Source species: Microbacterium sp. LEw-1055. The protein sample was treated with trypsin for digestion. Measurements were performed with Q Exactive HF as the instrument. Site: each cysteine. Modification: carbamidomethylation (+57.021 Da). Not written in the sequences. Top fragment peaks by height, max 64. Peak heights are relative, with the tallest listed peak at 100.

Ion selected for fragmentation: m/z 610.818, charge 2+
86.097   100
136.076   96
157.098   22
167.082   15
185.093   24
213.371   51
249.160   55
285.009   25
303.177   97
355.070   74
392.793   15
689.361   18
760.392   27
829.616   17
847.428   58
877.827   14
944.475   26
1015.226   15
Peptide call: IYPSAGTLDQR - confident, 99%
Chemical formula: C53H85N15O18; Monoisotopic mass: 1219.6197 Da; Share of listed intensity explained: 72%; Cleavages seen: 5 of 10; Residues whose order the peaks leave open: I1-Y2, G6-D9, Q10-R11
Explained peaks: 303.177 is y2, 689.361 is y6, 760.392 is y7, 847.428 is y8, 944.475 is y9, 249.160 is a2, 157.098 is internal-PS-CO, 167.082 is internal-PS-H2O, 185.093 is internal-PS, 86.097 is Imm-L/I, 136.076 is Imm-Y